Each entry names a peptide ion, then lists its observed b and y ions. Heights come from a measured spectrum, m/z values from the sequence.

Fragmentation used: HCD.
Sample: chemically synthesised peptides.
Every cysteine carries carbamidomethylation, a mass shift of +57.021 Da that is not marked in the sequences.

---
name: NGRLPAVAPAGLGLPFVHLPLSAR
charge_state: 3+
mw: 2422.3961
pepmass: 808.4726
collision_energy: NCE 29
mz: [175.119, 246.156, 328.173, 390.230, 397.238, 438.756, 441.257, 446.272, 446.772, 474.275, 502.785, 520.306, 538.310, 543.325, 559.327, 568.832, 587.838, 609.347, 625.374, 644.380, 653.885, 656.409, 692.907, 708.415, 710.427, 738.938, 766.441, 779.452, 793.468, 822.983, 858.501, 884.504, 892.536, 941.047, 947.542, 992.081, 1004.564, 1039.605, 1089.631, 1117.648, 1136.657, 1174.669, 1249.742, 1287.753, 1306.763, 1476.869, 1547.906, 1630.943, 1644.958]
intensity: [6, 2, 3, 7, 9, 4, 4, 1, 6, 7, 24, 3, 2, 52, 19, 78, 39, 5, 6, 9, 6, 22, 2, 18, 4, 4, 1, 49, 39, 7, 5, 12, 10, 8, 7, 2, 17, 9, 3, 6, 100, 25, 2, 35, 10, 2, 2, 5, 2]
ann: ["y1", "y2", "b3", "b8++", "y7++", "b9++", "b4", "y4", "y8++", "b10++", "b11++", "y9++", "b5", "y5", "b12++", "y10++", "b13++", "b6", "y11++", "b14++", "y12++", "y6", "b15++", "b7", "y13++", "y14++", "b16++", "b8", "y7", "y16++", "y17++", "b18++", "y8", "b19++", "b10", "y20++", "b11", "y9", "b22++", "b12", "y10", "b13", "y11", "b14", "y12", "y14", "y15", "b17", "y16"]

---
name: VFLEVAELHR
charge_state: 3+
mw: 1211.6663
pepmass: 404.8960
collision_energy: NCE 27
mz: [175.119, 213.135, 247.144, 277.656, 312.178, 313.174, 360.228, 362.709, 425.262, 427.230, 483.772, 489.271, 554.305, 557.306, 588.339, 625.342, 724.410, 853.453, 966.537]
intensity: [18, 5, 34, 2, 20, 15, 2, 26, 31, 16, 36, 6, 41, 15, 1, 100, 93, 59, 4]
ann: ["y1", "y3++", "b2", "y4++", "y2", "y5++", "b3", "y6++", "y3", "y7++", "y8++", "b4", "y4", "y9++", "b5", "y5", "y6", "y7", "y8"]

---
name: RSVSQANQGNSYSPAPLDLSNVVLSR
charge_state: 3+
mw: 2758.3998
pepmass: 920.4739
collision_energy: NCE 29
mz: [175.119, 262.151, 343.209, 375.235, 430.241, 474.303, 521.755, 558.299, 565.271, 573.372, 606.851, 629.337, 642.370, 687.415, 690.319, 690.896, 734.412, 743.379, 774.447, 871.438, 887.531, 928.460, 1002.558, 1042.502, 1115.642, 1129.534, 1212.695, 1283.732, 1292.598, 1379.630, 1380.785, 1467.817, 1547.720]
intensity: [12, 11, 8, 15, 5, 18, 5, 13, 26, 6, 75, 12, 7, 9, 12, 30, 10, 14, 30, 23, 25, 10, 35, 14, 11, 19, 100, 15, 24, 40, 65, 20, 19]
ann: ["y1", "y2", "b3", "y3", "b4", "y4", "b10++", "b5", "b11++", "y5", "y11++", "b6", "y12++", "y6", "b13++", "y13++", "y14++", "b7", "y7", "b8", "y8", "b9", "y9", "b10", "y10", "b11", "y11", "y12", "b12", "b13", "y13", "y14", "b15"]

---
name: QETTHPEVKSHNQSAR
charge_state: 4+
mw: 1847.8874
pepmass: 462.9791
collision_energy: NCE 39
mz: [175.119, 333.188, 356.678, 400.194, 461.247, 464.241, 513.776, 575.290, 578.297, 626.823, 712.349, 799.381, 927.476, 1026.544]
intensity: [59, 37, 36, 23, 44, 41, 35, 100, 15, 61, 51, 88, 33, 26]
ann: ["y1", "y3", "y6++", "y7++", "y4", "y8++", "y9++", "y5", "y10++", "y11++", "y6", "y7", "y8", "y9"]

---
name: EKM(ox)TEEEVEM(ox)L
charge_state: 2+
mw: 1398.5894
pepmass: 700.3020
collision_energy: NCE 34
mz: [132.102, 258.145, 279.137, 405.180, 408.180, 447.181, 496.716, 506.228, 507.248, 561.237, 635.271, 764.313, 765.333, 893.356, 894.376, 992.424, 1121.467, 1268.502]
intensity: [11, 8, 100, 14, 16, 6, 5, 7, 6, 5, 10, 11, 3, 30, 8, 22, 18, 3]
ann: ["y1", "b2", "y2", "b3", "y3", "b7++", "b8++", "b4", "y4", "b9++", "b5", "b6", "y6", "b7", "y7", "b8", "b9", "b10"]

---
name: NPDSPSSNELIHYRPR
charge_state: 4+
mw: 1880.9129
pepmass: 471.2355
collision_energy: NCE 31
mz: [175.119, 212.103, 272.172, 281.165, 296.172, 327.130, 364.701, 414.162, 421.243, 477.785, 490.260, 511.215, 542.307, 591.336, 598.247, 599.328, 642.844, 686.360, 728.395, 734.886, 778.402, 835.916]
intensity: [10, 9, 8, 2, 7, 6, 42, 26, 100, 86, 20, 2, 80, 16, 10, 63, 42, 27, 10, 16, 3, 3]
ann: ["y1", "b2", "y2", "y6+++", "y4++", "b3", "y5++", "b4", "y6++", "y7++", "y12+++", "b5", "y8++", "y4", "b6", "y9++", "y10++", "y11++", "y5", "y12++", "y13++", "y14++"]

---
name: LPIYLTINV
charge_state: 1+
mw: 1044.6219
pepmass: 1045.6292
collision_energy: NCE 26
mz: [211.144, 232.129, 324.228, 345.213, 487.292, 559.345, 600.376, 701.423, 722.408, 814.507, 928.550]
intensity: [10, 6, 18, 7, 100, 13, 78, 96, 11, 49, 37]
ann: ["b2", "y2", "b3", "y3", "b4", "y5", "b5", "b6", "y6", "b7", "b8"]

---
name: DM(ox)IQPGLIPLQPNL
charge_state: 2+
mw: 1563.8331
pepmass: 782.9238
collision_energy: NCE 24
mz: [132.102, 263.070, 343.198, 376.154, 471.256, 504.212, 681.393, 771.371, 794.477, 884.455, 981.507, 1061.635, 1094.591, 1222.650]
intensity: [13, 12, 100, 11, 13, 23, 65, 26, 11, 71, 13, 32, 11, 39]
ann: ["y1", "b2", "y3", "b3", "y4", "b4", "y6", "b7", "y7", "b8", "b9", "y10", "b10", "b11"]

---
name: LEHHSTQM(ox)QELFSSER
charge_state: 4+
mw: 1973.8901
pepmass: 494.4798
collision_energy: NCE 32
mz: [175.119, 196.100, 239.616, 243.134, 304.162, 313.151, 370.166, 380.193, 391.194, 413.180, 417.199, 478.226, 490.716, 517.252, 554.746, 578.262, 604.284, 619.267, 625.294, 675.809, 705.331, 738.378, 833.390, 980.425, 1237.527]
intensity: [16, 1, 3, 6, 6, 5, 1, 4, 25, 5, 14, 89, 33, 4, 40, 2, 2, 50, 100, 7, 4, 19, 11, 9, 1]
ann: ["y1", "y3++", "y4++", "b2", "y2", "y5++", "b9+++", "b3", "y3", "b10+++", "b7++", "y4", "b8++", "b4", "b9++", "y14+++", "b5", "b10++", "y5", "b11++", "b6", "y6", "b7", "b8", "b10"]

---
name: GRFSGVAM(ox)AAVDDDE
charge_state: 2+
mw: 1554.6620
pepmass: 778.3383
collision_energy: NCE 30
mz: [148.060, 214.130, 263.087, 338.182, 361.198, 378.114, 411.700, 447.219, 448.230, 482.737, 493.141, 505.252, 532.271, 592.210, 604.320, 663.247, 675.357, 704.812, 734.284, 822.393, 881.319, 893.430, 952.356, 964.467, 1063.535, 1178.562, 1293.589, 1408.616]
intensity: [32, 6, 78, 4, 4, 17, 46, 70, 7, 41, 36, 7, 8, 26, 53, 11, 42, 3, 9, 45, 4, 53, 4, 100, 89, 23, 15, 6]
ann: ["y1", "b2", "y2", "b7++", "b3", "y3", "b8++", "b9++", "b4", "b10++", "y4", "b5", "b11++", "y5", "b6", "y6", "b7", "b14++", "y7", "b8", "y8", "b9", "y9", "b10", "b11", "b12", "b13", "b14"]